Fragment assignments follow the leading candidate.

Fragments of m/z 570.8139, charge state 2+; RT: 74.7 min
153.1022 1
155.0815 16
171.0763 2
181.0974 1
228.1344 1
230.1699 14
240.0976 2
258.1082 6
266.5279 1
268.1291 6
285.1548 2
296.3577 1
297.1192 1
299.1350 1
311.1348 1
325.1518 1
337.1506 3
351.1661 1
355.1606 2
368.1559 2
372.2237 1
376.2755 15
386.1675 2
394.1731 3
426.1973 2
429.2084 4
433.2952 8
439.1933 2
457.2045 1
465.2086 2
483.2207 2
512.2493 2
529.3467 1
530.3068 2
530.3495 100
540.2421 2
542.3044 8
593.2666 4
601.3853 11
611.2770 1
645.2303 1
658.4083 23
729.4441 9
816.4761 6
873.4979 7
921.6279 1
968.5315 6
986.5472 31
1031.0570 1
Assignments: 155.08 -> PG internal | 230.17 -> tag ion | 376.28 -> y1 | 433.30 -> y2 | 530.35 -> y3 | 540.24 -> b4 | 593.27 -> b5-H2O | 601.39 -> y4 | 611.28 -> b5
Best hit: (+42.01)-GRM(+15.99)HAPGK(+229.16)
Probability correct: 75%
Measured neutral mass: 1139.613 Da

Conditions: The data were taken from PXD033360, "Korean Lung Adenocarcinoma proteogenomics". Taxonomy: Homo sapiens. Peptides were generated by digestion with trypsin. MS/MS on Q Exactive, fragmentation by HCD.